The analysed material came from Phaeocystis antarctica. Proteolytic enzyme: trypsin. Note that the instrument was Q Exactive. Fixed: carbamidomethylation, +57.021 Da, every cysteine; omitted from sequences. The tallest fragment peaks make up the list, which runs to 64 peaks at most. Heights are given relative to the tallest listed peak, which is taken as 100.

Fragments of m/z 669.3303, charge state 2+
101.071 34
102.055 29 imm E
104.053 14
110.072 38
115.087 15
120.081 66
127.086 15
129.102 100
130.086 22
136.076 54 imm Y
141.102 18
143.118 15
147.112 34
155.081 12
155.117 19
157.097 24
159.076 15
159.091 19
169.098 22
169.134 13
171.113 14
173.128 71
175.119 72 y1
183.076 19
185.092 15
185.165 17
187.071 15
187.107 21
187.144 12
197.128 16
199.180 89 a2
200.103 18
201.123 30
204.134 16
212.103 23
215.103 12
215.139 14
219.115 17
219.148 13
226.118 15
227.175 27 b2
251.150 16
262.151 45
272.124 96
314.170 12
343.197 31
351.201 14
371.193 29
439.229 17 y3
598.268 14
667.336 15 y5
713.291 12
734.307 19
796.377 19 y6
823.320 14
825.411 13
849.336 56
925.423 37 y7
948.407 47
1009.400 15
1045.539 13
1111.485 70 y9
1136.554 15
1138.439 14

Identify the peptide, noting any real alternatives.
{"LLGEEEEVTYR": "secure"}

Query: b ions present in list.
b2.